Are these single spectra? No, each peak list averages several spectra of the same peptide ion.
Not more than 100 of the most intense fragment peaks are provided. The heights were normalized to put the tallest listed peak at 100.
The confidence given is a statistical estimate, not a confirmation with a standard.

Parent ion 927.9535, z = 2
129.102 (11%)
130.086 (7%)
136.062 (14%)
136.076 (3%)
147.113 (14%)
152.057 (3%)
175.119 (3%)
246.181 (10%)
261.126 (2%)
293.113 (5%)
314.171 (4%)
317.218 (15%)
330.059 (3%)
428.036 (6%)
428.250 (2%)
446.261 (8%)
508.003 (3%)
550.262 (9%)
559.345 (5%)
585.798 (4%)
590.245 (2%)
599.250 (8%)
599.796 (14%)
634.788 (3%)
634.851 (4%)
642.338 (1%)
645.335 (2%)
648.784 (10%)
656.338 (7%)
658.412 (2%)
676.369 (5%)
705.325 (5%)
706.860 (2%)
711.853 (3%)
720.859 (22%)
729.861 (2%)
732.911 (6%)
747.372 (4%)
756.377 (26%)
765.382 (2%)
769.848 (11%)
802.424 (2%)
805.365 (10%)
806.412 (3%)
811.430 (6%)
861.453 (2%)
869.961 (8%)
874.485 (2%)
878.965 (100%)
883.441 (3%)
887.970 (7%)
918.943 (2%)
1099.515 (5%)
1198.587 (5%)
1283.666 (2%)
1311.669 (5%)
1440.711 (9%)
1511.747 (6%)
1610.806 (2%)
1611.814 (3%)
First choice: YELT[+79.9663]RTHSEVLEAVK, probability 0.80 / YELTRT[+79.9663]HSEVLEAVK, probability 0.15
These differ only in where the modification sits.
Protein: Tellurite methyltransferase (tehB, P25397) | Protein positions: 13-27 | Protein's organism: Escherichia coli
Assigned peaks (top candidate): y1 147.113, y2 246.181, y3 317.218, y4 446.261, y5 559.345, y6 658.412, y8 874.485, y11^2 634.851, b2 293.113, b9^2 599.250, b10^2 648.784, b11^2 705.325, b12^2 769.848, b13^2 805.365, y1-18 129.102, y1-17 130.086, y4-18 428.250, y12-98^2 676.369, y13-98^2 732.911, b5-98 645.335, b7-98 883.441, b9-98 1099.515, b9-98^2 550.262, b9-18^2 590.245, b10-98 1198.587, b10-98^2 599.796, b11-98 1311.669, b11-98^2 656.338, b12-98 1440.711, b12-98^2 720.859, b13-98 1511.747, b13-98^2 756.377, b14-98 1610.806, precursor-98^2 878.965, precursor-18^2 918.943, int(LEA) 314.171, imm(Y) 136.076, b14-98 isotope 1611.814

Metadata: Organism: Escherichia coli. Which fragmentation method? HCD.